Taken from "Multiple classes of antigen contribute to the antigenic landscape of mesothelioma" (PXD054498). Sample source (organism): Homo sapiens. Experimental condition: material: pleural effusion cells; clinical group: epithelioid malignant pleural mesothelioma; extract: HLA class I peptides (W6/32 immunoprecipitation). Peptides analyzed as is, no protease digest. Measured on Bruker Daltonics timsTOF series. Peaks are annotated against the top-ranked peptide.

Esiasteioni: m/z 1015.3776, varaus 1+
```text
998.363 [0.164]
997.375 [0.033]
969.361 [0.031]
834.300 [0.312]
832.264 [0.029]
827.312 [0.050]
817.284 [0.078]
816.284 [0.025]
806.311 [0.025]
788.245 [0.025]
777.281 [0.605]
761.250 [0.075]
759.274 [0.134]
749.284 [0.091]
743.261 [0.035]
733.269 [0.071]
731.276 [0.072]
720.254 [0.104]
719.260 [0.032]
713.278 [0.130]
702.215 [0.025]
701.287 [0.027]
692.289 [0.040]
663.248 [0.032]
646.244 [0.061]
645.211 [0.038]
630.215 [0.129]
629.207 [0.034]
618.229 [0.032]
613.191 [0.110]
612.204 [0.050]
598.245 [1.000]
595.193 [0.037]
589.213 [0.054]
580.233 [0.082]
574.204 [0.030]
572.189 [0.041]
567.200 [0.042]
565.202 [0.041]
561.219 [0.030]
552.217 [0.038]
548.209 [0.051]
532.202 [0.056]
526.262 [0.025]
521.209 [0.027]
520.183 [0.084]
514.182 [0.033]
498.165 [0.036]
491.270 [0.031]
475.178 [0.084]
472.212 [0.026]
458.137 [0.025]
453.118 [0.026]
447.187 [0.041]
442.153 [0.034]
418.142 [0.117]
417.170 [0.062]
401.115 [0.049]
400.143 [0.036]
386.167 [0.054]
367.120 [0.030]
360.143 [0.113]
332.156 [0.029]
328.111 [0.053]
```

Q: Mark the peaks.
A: 328.111 (DPD internal), 386.167 (y3), 417.170 (PDFG internal), 442.153 (NDPD internal), 475.178 (DPDF internal), 498.165 (b5-NH3), 580.233 (y5-H2O), 598.245 (y5), 612.204 (b6-H2O), 613.191 (b6-NH3), 630.215 (b6), 713.278 (y6), 749.284 (a7), 759.274 (b7-H2O), 777.281 (b7), 806.311 (a8), 816.284 (b8-H2O), 817.284 (b8-NH3), 827.312 (y7), 834.300 (b8)

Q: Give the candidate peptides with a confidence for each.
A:
#1 GMNDPDFGY	firm

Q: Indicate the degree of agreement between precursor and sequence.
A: The m/z should be 1015.3826 in theory, so the error is -4.9 ppm.

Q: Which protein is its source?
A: Sodium/potassium-transporting ATPase subunit beta-3 (ATP1B3, P54709), residues 156 to 164.